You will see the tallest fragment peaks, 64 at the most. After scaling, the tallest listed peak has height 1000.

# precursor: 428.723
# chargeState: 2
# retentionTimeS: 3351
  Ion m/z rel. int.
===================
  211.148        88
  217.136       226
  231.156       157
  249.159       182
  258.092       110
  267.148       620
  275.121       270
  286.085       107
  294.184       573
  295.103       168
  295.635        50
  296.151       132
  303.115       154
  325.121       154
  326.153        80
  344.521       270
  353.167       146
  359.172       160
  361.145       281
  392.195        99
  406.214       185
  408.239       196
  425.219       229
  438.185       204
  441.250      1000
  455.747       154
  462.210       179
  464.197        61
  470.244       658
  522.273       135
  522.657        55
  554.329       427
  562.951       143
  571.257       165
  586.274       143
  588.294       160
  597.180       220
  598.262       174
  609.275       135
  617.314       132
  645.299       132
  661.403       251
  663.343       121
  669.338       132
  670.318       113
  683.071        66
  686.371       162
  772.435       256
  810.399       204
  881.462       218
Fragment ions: 441.250: y(3)+; 294.184: y(2)+; 554.329: y(4)+; 275.121: a(3)+; 359.172: int(NML); 303.115: b(3)+; 286.085: b(3)-NH3+
Rank 1: GNMLFFK
Probability correct: 70%
Lower-ranked matches: -
Measured neutral mass: 855.431 Da

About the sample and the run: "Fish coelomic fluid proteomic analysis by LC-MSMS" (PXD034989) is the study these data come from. enzyme=trypsin. MS instrument: timsTOF Pro.